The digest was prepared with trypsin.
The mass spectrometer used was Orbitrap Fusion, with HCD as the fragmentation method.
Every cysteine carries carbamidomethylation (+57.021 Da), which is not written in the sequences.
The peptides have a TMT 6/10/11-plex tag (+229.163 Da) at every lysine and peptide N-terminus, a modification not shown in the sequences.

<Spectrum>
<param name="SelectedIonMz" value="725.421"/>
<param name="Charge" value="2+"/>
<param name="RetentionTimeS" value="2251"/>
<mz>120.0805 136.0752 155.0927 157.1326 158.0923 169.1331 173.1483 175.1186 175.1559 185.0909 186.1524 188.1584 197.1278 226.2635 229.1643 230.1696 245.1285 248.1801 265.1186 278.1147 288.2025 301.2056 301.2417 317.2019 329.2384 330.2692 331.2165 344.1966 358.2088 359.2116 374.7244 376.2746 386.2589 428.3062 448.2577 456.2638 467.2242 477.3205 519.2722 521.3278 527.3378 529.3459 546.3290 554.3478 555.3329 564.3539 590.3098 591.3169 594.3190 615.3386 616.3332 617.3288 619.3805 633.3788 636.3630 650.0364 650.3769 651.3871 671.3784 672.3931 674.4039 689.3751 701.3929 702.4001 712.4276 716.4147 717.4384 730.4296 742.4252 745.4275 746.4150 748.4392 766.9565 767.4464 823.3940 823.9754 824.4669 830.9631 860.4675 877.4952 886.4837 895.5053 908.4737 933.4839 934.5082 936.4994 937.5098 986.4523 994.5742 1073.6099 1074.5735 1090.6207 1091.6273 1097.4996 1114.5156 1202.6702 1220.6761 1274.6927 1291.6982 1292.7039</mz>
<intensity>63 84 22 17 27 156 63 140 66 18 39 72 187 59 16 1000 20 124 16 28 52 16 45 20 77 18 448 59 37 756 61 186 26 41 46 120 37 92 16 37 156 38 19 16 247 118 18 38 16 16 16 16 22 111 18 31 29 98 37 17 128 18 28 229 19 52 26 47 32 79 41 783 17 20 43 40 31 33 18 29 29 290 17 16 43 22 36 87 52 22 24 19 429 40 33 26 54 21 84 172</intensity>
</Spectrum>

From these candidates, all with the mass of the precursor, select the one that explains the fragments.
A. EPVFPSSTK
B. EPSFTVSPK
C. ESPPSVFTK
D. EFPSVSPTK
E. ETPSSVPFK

A
Matching the b and y ions to the spectrum gives 16 for A, 7 for B, 6 for C, 6 for D and 5 for E.

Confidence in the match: near certain
Peak annotations: 120.08 F immonium; 169.13 PV-CO internal; 185.09 PS internal; 197.13 PV internal; 230.17 tag ion; 245.13 FP internal; 331.22 a(1); 344.20 PVF internal; 359.21 b(1); 374.72 y(5)^2; 376.27 y(1); 448.26 y(6)^2; 456.26 b(2); 477.32 y(2); 527.34 a(3); 555.33 b(3); 564.35 y(3); 633.38 y(4)-H2O; 651.39 y(4); 674.40 a(4); 702.40 b(4); 716.41 precursor-H2O^2; 730.43 y(5)-H2O; 748.44 y(5); 877.50 y(6)-H2O; 886.48 b(6); 895.51 y(6); 994.57 y(7); 1073.61 y(8)-H2O; 1074.57 b(8); 1091.63 y(8)